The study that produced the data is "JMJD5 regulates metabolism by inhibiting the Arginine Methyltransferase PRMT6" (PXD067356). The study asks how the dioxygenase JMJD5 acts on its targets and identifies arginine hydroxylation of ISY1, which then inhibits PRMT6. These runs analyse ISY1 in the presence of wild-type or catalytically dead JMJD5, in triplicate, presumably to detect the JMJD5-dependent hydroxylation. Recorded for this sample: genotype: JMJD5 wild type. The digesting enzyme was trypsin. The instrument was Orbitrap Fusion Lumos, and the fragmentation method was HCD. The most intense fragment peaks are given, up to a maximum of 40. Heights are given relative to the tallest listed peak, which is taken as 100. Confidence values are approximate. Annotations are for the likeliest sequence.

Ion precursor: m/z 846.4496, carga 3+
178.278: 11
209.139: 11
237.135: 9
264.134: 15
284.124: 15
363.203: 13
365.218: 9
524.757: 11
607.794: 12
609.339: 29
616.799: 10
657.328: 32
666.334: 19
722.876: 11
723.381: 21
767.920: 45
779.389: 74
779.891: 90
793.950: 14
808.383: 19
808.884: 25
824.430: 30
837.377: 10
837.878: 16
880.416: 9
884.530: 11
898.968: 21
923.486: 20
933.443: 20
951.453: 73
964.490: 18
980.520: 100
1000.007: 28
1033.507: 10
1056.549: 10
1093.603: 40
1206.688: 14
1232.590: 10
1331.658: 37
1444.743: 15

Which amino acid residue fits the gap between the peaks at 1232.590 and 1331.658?
Observed 99.068, residue mass 99.068, matched to valine (V).

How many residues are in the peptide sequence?
A total of 23 residues.

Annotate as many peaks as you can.
y(3) at 365.218; y(5) at 609.339; y(6) at 723.381; y(7) at 824.430; y(9) at 980.520; y(10) at 1093.603; y(11) at 1206.688; y(15)(2+) at 793.950; b(7) at 880.416; b(8) at 951.453; b(9)(2+) at 524.757; b(11) at 1232.590; b(11)(2+) at 616.799; b(12) at 1331.658; b(12)(2+) at 666.334; b(13) at 1444.743; b(13)(2+) at 722.876; b(8)-H2O at 933.443; b(11)-H2O(2+) at 607.794; b(12)-H2O(2+) at 657.328

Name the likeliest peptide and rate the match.
1. EYTTRTQAPPSVILGVTNPFFAK, probability 99%

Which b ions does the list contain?
b7, b8, b9, b11, b12 and b13.

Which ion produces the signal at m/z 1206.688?
The ion observed at m/z 1206.688 is y(11). It represents the last 11 residues (ILGVTNPFFAK), charge 1+.